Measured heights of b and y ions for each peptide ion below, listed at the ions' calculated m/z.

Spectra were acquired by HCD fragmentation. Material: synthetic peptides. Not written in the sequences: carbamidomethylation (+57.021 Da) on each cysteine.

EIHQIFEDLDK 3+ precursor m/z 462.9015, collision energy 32
147.113 170 y(1)
262.140 350 y(2)
375.224 200 y(3)
380.193 80 b(3)
490.251 999 y(4)
508.251 170 b(4)
572.785 20 y(9)++
619.293 320 y(5)
621.336 90 b(5)
766.362 110 y(6)

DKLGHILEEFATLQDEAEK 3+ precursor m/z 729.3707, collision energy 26
147.113 79 y(1)
244.129 56 b(2)
276.155 67 y(2)
332.692 34 b(6)++
347.193 90 y(3)
357.213 22 b(3)
360.164 34 y(6)++
389.235 79 b(7)++
414.235 22 b(4)
416.706 135 y(7)++
453.756 157 b(8)++
467.230 180 y(8)++
476.235 112 y(4)
502.748 56 y(9)++
518.277 415 b(9)++
551.294 79 b(5)
576.283 67 y(10)++
591.262 359 y(5)
591.811 674 b(10)++
627.330 842 b(11)++
664.378 157 b(6)
677.854 539 b(12)++
705.325 22 y(12)++
719.321 988 y(6)
734.396 247 b(13)++
777.462 101 b(7)
798.425 101 b(14)++
832.405 629 y(7)
855.938 45 b(15)++
906.504 123 b(8)
915.449 79 y(16)++
920.460 56 b(16)++
933.452 999 y(8)
955.978 45 b(17)++
971.991 90 y(17)++
1004.490 539 y(9)
1020.500 79 b(18)++
1035.547 236 b(9)
1151.558 157 y(10)
1182.615 135 b(10)
1253.652 157 b(11)
1280.600 56 y(11)
1354.700 56 b(12)
1409.643 34 y(12)

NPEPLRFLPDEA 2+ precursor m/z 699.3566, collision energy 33
212.103 360 b(2)
219.098 90 y(2)
334.124 40 y(3)
341.146 290 b(3)
427.730 30 b(7)++
431.177 569 y(4)
484.272 20 b(8)++
529.287 40 y(9)++
544.261 40 y(5)
642.335 40 y(11)++
707.383 30 b(6)
847.431 40 y(7)
854.452 80 b(7)
960.515 20 y(8)
967.536 340 b(8)
1057.568 999 y(9)
1179.616 60 b(10)
1186.610 110 y(10)